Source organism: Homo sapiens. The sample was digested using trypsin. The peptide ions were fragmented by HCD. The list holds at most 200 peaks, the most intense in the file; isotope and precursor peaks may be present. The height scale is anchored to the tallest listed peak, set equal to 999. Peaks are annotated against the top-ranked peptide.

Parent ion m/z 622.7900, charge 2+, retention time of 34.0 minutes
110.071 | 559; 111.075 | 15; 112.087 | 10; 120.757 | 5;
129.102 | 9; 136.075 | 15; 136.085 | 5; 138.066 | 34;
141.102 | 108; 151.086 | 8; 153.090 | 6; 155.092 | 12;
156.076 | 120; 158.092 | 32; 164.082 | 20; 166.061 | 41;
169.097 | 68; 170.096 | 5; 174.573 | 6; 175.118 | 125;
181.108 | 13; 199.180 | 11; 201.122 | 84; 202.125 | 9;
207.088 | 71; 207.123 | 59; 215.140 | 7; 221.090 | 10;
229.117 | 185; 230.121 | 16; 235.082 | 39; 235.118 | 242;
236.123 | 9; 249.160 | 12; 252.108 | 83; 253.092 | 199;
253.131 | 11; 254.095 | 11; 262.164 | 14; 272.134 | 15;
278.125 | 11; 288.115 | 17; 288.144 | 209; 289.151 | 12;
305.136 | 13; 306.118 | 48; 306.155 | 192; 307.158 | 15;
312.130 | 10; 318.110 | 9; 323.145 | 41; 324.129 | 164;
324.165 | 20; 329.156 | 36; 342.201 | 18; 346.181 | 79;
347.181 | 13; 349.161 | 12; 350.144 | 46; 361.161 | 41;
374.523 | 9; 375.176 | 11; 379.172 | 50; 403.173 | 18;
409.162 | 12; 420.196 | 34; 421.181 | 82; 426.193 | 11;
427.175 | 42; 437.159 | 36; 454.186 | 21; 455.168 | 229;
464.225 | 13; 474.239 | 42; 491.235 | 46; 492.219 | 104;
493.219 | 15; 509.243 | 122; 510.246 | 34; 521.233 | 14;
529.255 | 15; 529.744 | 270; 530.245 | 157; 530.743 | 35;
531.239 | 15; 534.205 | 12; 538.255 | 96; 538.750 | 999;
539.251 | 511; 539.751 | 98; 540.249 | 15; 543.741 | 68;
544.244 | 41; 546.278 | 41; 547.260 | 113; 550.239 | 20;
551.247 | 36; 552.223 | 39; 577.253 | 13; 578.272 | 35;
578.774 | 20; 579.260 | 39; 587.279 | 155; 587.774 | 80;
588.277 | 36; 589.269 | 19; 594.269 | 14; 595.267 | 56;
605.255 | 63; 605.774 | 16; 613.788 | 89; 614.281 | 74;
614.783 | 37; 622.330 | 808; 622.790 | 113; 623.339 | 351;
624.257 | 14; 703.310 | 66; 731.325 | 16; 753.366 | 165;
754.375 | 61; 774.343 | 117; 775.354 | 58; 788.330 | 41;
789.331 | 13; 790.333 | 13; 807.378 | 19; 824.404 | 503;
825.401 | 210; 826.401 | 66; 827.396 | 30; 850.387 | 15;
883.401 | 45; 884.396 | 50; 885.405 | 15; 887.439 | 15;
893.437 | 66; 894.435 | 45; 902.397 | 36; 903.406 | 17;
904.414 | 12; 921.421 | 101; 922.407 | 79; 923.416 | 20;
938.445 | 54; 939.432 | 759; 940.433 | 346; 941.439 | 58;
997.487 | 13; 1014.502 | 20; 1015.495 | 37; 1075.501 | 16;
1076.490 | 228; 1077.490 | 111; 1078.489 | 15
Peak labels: 175.118 is y1 +R, 346.181 is y3 +GN, 509.243 is y4 +Y, 753.366 is y6 +ML, 824.404 is y7 +A, 939.432 is y8 +N(+0.98), 1076.490 is y9 +H, 538.750 is y9++, 587.279 is y10++ +P, 169.097 is b2 +AP, 306.155 is b3 +H, 421.181 is b4 +N(+0.98), 492.219 is b5 +A, 312.130 is b6++ +M, 158.092 is y1-NH3, 272.134 is y2-NH3, 329.156 is y3-NH3, 491.235 is y4-H2O, 807.378 is y7-NH3, 922.407 is y8-NH3, 151.086 is b2-H2O, 288.144 is b3-H2O, 403.173 is b4-H2O, 141.102 is a2, 464.225 is a5, 613.788 is prec-H2O++, 614.281 is prec-NH3++, 622.790 is prec++, 207.123 is PH-CO internal, 221.090 is YG internal, 235.118 is PH internal, 253.092 is HN(+0.98) internal, 318.110 is N(+0.98)AM internal, 324.129 is HN(+0.98)A internal, 350.144 is PHN(+0.98) internal, 455.168 is HN(+0.98)AM internal, 552.223 is PHN(+0.98)AM internal, 110.071 is immonium H, 112.087 is immonium R-NH3, 136.075 is immonium Y, 111.075 is immonium H isotope, 236.123 is PH internal isotope, 254.095 is HN(+0.98) internal isotope, 289.151 is b3-H2O isotope, 307.158 is b3 isotope, 347.181 is y3 isotope, 493.219 is b5 isotope, 510.246 is y4 isotope, 539.251 is y9++ isotope, 539.751 is y9++ 2nd isotope, 540.249 is y9++ 3rd isotope, 614.783 is prec-NH3++ isotope, 754.375 is y6 isotope, 825.401 is y7 isotope, 826.401 is y7 2nd isotope, 923.416 is y8-NH3 isotope, 940.433 is y8 isotope, 941.439 is y8 2nd isotope, 1077.490 is y9 isotope, 1078.489 is y9 2nd isotope
Rank 1: APHN(+0.98)AMLYGNR - fairly high, 90%
Elemental formula: C53H81N17O16S
Intensity explained: 62%
Bonds covered: 9 of 10
Organism: Homo sapiens
Observed mass: 1243.565 Da
Order taken from the database: G9-N10